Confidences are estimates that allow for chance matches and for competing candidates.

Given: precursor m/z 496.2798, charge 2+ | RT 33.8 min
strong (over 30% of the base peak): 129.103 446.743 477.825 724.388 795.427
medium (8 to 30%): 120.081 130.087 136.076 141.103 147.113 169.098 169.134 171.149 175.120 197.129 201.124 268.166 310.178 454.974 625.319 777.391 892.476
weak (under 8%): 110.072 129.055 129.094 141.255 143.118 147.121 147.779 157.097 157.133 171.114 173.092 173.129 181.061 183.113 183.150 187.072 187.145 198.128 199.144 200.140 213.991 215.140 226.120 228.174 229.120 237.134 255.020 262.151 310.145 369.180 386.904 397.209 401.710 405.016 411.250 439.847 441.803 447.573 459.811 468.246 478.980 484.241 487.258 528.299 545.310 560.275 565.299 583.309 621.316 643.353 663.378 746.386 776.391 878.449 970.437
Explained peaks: 129.103 y1-H2O, 130.087 y1-NH3, 136.076 Imm-Y, 141.103 int. PA-CO, 143.118 int. AV-CO, 147.113 y1, 169.098 int. PA, 169.134 a2, 171.114 int. AV, 197.129 b2, 201.124 int. VE-CO, 229.120 int. VE, 268.166 b3, 310.178 y2, 397.209 int. PAVE, 446.743 y8^2, 484.241 int. PAVES, 565.299 b6-H2O, 583.309 b6, 625.319 y5, 724.388 y6, 795.427 y7, 892.476 y8
Candidates:
  VPAVESVYK - firm, 99%
PTMs: none
Elemental formula: C46H74N10O14
Theoretical neutral mass: 990.5386 Da
Precursor mass error: +6.5 ppm
Species: Homo sapiens
Precursor neutral mass: 990.545 Da
Residues the ladder does not order: E5-S6

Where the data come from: The sample analysed here came from Homo sapiens. The technique used to fragment the peptides was HCD.